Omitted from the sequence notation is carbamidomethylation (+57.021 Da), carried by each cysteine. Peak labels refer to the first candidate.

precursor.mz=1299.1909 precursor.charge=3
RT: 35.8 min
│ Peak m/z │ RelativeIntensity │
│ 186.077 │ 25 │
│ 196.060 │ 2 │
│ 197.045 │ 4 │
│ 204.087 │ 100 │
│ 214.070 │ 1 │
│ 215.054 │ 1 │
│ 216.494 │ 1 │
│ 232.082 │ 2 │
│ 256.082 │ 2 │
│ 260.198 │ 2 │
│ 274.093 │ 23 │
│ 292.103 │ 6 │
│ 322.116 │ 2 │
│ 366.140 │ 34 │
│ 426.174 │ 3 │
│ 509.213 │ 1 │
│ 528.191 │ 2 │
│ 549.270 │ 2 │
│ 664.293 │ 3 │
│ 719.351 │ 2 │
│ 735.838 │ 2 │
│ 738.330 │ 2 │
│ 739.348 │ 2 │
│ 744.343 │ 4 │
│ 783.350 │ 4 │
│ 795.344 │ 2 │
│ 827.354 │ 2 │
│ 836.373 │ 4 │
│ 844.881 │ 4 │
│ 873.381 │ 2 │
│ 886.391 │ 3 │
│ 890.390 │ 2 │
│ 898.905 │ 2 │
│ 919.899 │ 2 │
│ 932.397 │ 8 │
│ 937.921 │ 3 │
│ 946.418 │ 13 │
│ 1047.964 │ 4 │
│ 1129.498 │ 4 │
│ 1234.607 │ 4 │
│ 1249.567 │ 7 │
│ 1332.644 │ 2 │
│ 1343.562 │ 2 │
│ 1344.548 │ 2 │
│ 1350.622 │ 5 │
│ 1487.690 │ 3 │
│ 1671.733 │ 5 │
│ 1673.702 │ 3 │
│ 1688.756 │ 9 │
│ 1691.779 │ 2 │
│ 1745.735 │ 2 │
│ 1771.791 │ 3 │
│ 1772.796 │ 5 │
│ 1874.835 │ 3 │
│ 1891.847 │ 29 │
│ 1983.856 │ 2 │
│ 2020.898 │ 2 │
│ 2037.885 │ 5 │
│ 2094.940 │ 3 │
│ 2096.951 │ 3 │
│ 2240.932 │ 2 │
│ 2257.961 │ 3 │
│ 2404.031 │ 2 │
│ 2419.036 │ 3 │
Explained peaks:
* 260.198 = y2+
* 549.270 = y4+
* 664.293 = y5+
* 795.344 = y6+
* 932.397 = y7+
* 1249.567 = y10+
* 1350.622 = y11+
* 1487.690 = y12+
* 744.343 = y12++
* 735.838 = y12-NH3++
* 322.116 = b3-NH3+
* 739.348 = b7-H2O+
* 186.077 = HexNAc-H2O oxonium
* 204.087 = HexNAc oxonium
* 274.093 = NeuAc-H2O oxonium
* 292.103 = NeuAc oxonium
* 366.140 = HexHexNAc oxonium
* 528.191 = Hex2HexNAc oxonium
* 844.881 = Y0++
* 946.418 = Y1++
* 1047.964 = Y2++
* 1688.756 = Y0+
* 1891.847 = Y1+
* 2037.885 = Y1+Fuc+
* 2094.940 = Y2+
* 2419.036 = Y4+
Best hit: SNHTGFLHMDCEIK plus an N-glycan near 2206 Da; its composition is open, taking the precursor as the M+1 isotope peak (fairly confident)
Neutral mass: 3894.551 Da

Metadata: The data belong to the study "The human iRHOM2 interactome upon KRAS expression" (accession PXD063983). The sample under study is from Homo sapiens. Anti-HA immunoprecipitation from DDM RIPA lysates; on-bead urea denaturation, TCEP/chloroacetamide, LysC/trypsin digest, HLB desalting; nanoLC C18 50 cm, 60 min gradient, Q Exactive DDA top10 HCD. Sample details: material: cells (anti-HA immunoprecipitate); genotype: HA-iRhom2 wild type; treatment: KRAS G12V expression; medium: DMEM high glucose with 10% FBS; extract: anti-HA pull-down, on-bead tryptic digest. For digestion, trypsin was used. The spectra come from Q Exactive, and fragmentation was by HCD.